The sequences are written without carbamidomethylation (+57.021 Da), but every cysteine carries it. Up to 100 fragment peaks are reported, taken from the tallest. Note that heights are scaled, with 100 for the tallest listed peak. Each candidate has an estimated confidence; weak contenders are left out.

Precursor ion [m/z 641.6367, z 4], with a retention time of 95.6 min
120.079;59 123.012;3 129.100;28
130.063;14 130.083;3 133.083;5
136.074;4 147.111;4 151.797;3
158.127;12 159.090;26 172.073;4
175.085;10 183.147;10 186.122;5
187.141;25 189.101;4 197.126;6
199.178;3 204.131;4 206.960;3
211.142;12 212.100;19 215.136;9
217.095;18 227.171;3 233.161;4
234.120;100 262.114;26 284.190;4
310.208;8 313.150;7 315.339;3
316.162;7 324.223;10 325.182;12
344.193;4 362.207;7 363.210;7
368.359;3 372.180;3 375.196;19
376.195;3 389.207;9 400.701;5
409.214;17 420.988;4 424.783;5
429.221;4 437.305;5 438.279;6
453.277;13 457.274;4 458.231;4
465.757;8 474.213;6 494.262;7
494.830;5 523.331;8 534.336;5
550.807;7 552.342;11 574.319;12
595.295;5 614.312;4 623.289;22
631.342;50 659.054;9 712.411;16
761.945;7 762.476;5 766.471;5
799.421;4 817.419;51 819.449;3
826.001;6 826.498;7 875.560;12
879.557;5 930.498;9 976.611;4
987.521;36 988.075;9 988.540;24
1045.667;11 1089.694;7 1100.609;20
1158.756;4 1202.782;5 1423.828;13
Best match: NFLTLPNIKVPLILGIWGGKGQGK
Estimated confidence: secure
Elemental formula: C122H199N31O29 | Monoisotopic mass: 2562.5050 Da | Error: +4.9 ppm | Intensity explained: 72% | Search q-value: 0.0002 | Precursor neutral mass: 2562.518 Da
Peak annotations:
y1 147.111
y2 204.131
y4 389.207
y6 574.319
y7 631.342
y8 817.419
y8++ 409.214
y9 930.498
y9++ 465.757
y10 987.521
y10++ 494.262
y11 1100.609
y11++ 550.807
y14 1423.828
y14++ 712.411
y15++ 761.945
y16++ 826.001
y19++ 988.075
y19+++ 659.054
b2 262.114
b3 375.196
y1-H2O 129.100
y1-NH3 130.083
y2-H2O 186.122
y4-NH3 372.180
y7-NH3 614.312
y8-NH3++ 400.701
b4-H2O 458.231
a2 234.120
LP-CO internal 183.147
LT-CO internal 187.141
VP internal 197.126
LI-CO internal 199.178
LP internal 211.142
PN internal 212.100
LT internal 215.136
LI internal 227.171
VPL internal 310.208
PLI internal 324.223
LPN internal 325.182
WGGK internal 429.221
PLIL internal 437.305
PNIK internal 453.277
PNIKV internal 552.342
imm. F 120.079
imm. W 159.090
y16++ iso1 826.498

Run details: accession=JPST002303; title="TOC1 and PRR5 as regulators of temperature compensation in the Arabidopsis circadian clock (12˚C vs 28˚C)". Organism: Arabidopsis thaliana. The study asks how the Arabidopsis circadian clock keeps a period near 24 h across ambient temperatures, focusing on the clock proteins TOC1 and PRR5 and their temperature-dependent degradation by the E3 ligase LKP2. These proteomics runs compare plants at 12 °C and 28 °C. Digestion was done with trypsin. The instrument in this experiment was Orbitrap Exploris 480; ions were fragmented by HCD.